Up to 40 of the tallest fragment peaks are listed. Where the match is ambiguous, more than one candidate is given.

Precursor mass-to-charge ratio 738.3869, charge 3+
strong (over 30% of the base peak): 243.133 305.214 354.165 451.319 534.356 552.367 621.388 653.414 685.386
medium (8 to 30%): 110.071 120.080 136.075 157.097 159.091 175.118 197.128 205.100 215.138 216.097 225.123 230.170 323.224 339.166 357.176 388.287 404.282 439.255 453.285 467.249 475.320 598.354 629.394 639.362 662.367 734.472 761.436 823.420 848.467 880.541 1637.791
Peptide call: TMQNLEIELQSQLSM[Oxidation]K[TMTpro]
Estimated confidence: uncertain
Measured neutral mass: 2212.139 Da
Assigned peaks:
y1 451.32
y2 598.35
y3 685.39
y2-CH4SO 534.36
y3-CH4SO 621.39
y4-CH4SO 734.47
a2 205.10
cleaved tag 305.21

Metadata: Organism of origin: Mus musculus. The sample: material: chondrocytes; extract: total protein (unenriched); fraction: 09. Digestion protease: trypsin. For these measurements the instrument was Orbitrap Fusion Lumos.